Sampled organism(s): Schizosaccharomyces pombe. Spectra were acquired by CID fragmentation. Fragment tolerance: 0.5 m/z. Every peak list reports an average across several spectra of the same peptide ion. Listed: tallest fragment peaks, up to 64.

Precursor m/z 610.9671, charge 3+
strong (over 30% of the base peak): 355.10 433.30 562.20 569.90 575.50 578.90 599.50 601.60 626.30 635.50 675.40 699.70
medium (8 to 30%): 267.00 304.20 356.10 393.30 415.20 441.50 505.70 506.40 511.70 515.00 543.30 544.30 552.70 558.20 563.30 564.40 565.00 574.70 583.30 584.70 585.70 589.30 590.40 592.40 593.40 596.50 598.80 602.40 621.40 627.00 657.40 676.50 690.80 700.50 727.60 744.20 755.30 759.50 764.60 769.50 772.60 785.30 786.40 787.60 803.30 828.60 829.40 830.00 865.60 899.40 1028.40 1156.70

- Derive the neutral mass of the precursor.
  1829.879 Da, from (m/z − 1.00728) × 3.

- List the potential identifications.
  VYHDVLTAEQLEEER - firm

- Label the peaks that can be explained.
  - y2+, 304.20
- y3-H2O+ or b7++, 415.20
- y3+, 433.30
- b9++, 515.00
- y9++, 552.70
- y4+, 562.20
- y4+ 13C, 563.30
- b10-H2O++, 569.90
- b10++, 578.90
- b11-H2O++, 626.30
- b11++, 635.50
- y5-H2O+, 657.40
- y5+, 675.40
- y5+ 13C, 676.50
- b12++, 699.70
- b13++, 764.60
- y6-H2O+ or y13++, 785.30
- y6+, 803.30
- b8+, 899.40
- b9+, 1028.40
- b10+, 1156.70

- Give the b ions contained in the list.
  b8, b9, b10, b11, b12 and b13.

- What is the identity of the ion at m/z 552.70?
  The ion y9++ accounts for m/z 552.70: the last 9 residues (TAEQLEEER), charge 2+.

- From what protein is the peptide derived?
  Actin-like protein arp5 (arp5, Q9Y7X8), residues 516 to 530.

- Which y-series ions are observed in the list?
  y2, y3, y4, y5, y6 and y9.